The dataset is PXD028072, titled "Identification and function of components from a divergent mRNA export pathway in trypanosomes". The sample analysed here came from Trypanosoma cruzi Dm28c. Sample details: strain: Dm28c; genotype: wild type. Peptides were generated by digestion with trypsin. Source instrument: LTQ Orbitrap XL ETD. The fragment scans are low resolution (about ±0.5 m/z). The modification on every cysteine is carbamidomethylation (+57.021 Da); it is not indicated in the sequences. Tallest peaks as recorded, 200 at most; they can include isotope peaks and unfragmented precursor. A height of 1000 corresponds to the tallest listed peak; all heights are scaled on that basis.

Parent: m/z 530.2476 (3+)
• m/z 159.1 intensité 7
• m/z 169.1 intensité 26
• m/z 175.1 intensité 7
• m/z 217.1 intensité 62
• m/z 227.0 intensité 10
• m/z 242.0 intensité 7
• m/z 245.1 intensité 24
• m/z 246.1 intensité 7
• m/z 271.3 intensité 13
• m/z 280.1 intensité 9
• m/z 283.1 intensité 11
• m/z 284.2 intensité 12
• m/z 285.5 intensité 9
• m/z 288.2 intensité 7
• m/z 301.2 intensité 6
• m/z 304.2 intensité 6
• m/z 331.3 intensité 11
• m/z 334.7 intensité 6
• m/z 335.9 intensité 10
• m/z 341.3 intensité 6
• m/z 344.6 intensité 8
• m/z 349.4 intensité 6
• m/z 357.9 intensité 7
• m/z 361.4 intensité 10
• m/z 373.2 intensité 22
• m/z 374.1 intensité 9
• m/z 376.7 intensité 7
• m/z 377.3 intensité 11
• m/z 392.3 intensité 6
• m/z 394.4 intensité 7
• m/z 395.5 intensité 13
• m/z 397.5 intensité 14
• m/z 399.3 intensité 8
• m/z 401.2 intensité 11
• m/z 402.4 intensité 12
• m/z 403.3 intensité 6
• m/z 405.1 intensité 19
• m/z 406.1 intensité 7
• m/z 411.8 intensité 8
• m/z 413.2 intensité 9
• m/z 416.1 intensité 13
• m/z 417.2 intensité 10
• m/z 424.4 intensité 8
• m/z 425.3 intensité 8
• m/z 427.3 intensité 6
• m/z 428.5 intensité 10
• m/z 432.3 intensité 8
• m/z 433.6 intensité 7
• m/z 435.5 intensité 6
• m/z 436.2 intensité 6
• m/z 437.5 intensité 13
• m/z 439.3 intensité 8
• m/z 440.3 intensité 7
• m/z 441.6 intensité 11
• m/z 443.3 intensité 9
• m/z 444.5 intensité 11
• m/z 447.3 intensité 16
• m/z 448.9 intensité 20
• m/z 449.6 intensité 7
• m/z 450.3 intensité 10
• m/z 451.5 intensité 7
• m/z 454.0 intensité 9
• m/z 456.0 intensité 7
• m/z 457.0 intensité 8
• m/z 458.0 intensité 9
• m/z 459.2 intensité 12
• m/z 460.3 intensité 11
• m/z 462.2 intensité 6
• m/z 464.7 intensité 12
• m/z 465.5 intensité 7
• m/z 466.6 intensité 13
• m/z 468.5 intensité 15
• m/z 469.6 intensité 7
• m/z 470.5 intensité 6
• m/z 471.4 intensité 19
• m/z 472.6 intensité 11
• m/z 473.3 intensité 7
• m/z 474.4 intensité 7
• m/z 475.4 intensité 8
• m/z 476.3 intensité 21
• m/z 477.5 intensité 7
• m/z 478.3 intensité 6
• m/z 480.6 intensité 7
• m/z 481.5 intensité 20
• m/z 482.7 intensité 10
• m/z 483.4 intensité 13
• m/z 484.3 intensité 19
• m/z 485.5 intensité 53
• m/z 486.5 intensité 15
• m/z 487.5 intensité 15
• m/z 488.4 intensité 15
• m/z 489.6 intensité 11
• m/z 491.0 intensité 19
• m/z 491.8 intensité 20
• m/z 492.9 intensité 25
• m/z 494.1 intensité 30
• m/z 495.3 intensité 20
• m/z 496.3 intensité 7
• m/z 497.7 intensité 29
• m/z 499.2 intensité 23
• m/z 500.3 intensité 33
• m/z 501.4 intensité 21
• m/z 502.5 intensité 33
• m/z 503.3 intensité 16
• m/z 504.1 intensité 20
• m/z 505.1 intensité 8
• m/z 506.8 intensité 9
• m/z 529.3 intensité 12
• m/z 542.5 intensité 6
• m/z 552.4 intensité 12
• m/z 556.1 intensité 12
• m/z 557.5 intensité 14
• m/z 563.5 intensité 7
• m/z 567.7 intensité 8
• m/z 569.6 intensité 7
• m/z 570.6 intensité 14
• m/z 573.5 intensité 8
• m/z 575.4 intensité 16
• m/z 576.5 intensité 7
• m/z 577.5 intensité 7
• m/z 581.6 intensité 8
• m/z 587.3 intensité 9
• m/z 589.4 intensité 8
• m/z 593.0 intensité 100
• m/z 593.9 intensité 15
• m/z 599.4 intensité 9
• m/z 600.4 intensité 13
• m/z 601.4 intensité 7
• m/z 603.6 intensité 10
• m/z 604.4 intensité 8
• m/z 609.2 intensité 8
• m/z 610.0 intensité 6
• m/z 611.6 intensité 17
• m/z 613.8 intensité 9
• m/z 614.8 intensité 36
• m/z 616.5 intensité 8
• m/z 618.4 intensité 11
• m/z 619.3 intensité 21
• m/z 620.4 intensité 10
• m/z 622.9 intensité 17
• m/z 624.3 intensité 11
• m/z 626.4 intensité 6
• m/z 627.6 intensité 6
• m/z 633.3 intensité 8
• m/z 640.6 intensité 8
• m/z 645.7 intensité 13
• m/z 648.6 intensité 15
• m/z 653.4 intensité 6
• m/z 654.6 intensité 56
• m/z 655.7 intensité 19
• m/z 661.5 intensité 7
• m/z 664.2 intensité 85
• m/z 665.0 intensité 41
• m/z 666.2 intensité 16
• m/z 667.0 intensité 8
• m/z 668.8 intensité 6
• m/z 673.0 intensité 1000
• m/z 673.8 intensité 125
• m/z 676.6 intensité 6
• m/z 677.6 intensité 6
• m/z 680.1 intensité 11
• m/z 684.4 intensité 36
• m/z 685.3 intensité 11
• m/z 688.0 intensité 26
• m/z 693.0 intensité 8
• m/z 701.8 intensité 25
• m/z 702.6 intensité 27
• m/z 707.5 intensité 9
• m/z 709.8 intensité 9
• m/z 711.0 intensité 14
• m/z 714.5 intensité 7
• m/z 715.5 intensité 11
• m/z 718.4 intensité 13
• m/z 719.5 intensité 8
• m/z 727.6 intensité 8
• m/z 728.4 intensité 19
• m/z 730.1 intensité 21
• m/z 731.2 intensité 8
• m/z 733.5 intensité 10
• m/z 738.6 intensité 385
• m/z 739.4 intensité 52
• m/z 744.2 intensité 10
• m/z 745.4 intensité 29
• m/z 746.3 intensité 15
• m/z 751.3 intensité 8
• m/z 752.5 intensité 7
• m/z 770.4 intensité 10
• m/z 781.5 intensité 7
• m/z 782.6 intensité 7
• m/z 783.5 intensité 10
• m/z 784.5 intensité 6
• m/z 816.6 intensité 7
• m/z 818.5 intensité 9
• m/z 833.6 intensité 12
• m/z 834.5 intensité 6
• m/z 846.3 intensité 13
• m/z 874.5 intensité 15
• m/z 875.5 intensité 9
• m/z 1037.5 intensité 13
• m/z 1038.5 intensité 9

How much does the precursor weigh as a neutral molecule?
Multiplying (m/z − 1.00728) by 3 gives a neutral mass of 1587.721 Da.

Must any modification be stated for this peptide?
No modifications to list.

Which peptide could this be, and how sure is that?
IMCFYEGLQYHK, 0.99

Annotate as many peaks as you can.
* 217.1 = a2
* 245.1 = b2
* 373.2 = y6^2+
* 593.0 = y9^2+
* 664.2 = y10-H2O^2+ or y10-NH3^2+
* 673.0 = y10^2+
* 738.6 = y11^2+
* 745.4 = y6
* 746.3 = y6 M+1

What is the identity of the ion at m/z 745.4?
Peak at m/z 745.4, assigned y6: the last 6 residues (GLQYHK), charge 1+.

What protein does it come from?
Ubiquinol-cytochrome c reductase subunit 7 (TCDM_13931, V5B398), residues 103 to 114.

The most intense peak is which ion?
What appears at m/z 673.0 is y10^2+, namely the last 10 residues (CFYEGLQYHK), charge 2+.